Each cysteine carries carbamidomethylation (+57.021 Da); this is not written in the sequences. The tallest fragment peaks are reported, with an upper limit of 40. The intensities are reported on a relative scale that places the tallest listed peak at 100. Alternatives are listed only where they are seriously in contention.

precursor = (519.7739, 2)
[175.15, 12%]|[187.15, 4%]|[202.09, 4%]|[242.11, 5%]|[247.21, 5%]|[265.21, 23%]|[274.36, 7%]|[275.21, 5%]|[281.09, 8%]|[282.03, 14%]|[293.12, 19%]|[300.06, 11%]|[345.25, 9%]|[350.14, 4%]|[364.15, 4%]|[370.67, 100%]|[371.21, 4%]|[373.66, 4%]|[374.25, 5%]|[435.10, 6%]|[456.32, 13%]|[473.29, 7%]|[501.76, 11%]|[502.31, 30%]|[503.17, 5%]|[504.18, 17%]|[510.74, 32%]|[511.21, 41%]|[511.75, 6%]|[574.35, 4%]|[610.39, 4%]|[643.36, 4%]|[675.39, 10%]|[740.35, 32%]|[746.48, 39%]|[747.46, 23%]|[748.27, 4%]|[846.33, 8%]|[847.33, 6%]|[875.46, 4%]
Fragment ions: {"y5": 574.35, "y6 +T": 675.39, "y7 +A": 746.48, "b2 +YE": 293.12, "b3 +A": 364.15, "a2": 265.21, "p-18^2": 511.21, "y7 M+1": 747.46}
Call: YEATDIAKK (99%)
Formula: C46H75N11O16 | Calculated mass: 1037.5393 Da | Precursor mass error: -5.8 ppm | From protein: Ribosomal protein L14e domain-containing protein (AB1Y20_003749, A0AB34J7U6) | Protein positions: 98-106 | Protein's organism: Prymnesium parvum | Neutral mass: 1037.533 Da | Order taken from the database: Y1-E2, D5-K9

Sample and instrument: The specimen is from Prymnesium parvum. The peptides result from digestion with trypsin. Spectra from Orbitrap Fusion, fragmentation method CID. Expect fragment mass errors of up to 0.5 m/z.